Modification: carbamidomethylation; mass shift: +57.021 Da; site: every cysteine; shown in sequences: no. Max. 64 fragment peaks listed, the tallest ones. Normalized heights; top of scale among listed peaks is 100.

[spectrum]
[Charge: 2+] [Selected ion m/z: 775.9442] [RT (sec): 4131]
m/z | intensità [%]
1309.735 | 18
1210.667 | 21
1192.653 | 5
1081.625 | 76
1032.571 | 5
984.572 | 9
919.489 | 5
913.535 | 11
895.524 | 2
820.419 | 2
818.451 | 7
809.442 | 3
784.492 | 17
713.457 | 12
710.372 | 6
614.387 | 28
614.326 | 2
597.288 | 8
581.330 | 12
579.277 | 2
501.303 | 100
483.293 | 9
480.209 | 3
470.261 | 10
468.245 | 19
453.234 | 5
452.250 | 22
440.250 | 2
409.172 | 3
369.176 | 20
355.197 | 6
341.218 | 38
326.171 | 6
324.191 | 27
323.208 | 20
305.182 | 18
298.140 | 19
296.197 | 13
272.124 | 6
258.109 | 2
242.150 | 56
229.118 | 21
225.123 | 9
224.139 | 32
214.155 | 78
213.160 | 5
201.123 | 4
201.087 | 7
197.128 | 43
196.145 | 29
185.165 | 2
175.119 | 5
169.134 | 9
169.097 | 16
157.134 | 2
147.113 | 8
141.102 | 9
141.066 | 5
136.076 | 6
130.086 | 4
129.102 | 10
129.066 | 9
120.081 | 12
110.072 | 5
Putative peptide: QLVEPAEAVLPVGTK, probability 99%
Formula: C70H119N17O22
Precursor mass error: +1.5 ppm
Intensity explained: 87%
Bond coverage: 11 of 14
Ion assignments:
| m/z | ion |
|---|---|
| 129.102 | y1-H2O |
| 130.086 | y1-NH3 |
| 141.102 | internal PA-CO |
| 147.113 | y1 |
| 169.097 | internal PA |
| 169.134 | internal PV-CO |
| 185.165 | internal LV-CO |
| 197.128 | internal PV |
| 201.087 | internal AE |
| 201.123 | internal VE-CO |
| 213.160 | internal LV |
| 214.155 | a2 |
| 224.139 | b2-H2O |
| 225.123 | b2-NH3 |
| 229.118 | internal VE |
| 242.150 | b2 |
| 272.124 | internal AEA |
| 298.140 | internal EPA |
| 305.182 | y3 |
| 323.208 | b3-H2O |
| 324.191 | b3-NH3 |
| 326.171 | internal VEP |
| 341.218 | b3 |
| 355.197 | internal PVGT |
| 369.176 | internal PAEA |
| 452.250 | b4-H2O |
| 453.234 | b4-NH3 |
| 468.245 | internal PAEAV |
| 470.261 | b4 |
| 483.293 | y5-H2O |
| 501.303 | y5 |
| 581.330 | internal PAEAVL |
| 614.387 | y6 |
| 713.457 | y7 |
| 784.492 | y8 |
| 820.419 | b8-H2O |
| 895.524 | y9-H2O |
| 913.535 | y9 |
| 919.489 | b9-H2O |
| 984.572 | y10 |
| 1032.571 | b10-H2O |
| 1081.625 | y11 |
| 1192.653 | y12-H2O |
| 1210.667 | y12 |
| 1309.735 | y13 |

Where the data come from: Protease for the digest: trypsin. Acquired on Q Exactive.